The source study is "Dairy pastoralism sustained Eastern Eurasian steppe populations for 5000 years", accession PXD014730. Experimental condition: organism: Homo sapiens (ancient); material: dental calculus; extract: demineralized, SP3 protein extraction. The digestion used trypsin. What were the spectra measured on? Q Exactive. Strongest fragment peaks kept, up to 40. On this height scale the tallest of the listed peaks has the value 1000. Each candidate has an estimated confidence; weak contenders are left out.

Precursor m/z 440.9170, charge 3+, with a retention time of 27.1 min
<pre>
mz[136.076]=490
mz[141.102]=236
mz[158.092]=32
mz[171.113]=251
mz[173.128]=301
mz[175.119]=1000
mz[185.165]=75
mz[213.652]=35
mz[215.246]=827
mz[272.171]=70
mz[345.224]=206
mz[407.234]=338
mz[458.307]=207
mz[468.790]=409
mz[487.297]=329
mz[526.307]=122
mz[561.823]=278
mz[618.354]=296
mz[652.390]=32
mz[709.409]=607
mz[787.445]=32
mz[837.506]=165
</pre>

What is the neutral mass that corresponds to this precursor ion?
(m/z − 1.00728) × 3 = 1319.729 Da.

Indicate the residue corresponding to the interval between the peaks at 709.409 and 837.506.
A gap of 128.097 fits lysine (K), residue mass 128.095.

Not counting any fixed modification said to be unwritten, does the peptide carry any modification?
No modifications to list.

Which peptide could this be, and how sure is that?
TPADVKGGHLAVR, near certain

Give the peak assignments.
175.119 y1, 709.409 y7, 468.790 y9²⁺, 407.234 y12³⁺, 561.823 y11²⁺, 171.113 a2, 458.307 y4, 345.224 y3, 837.506 y8, 526.307 y10²⁺, 158.092 y1-NH3, 652.390 y6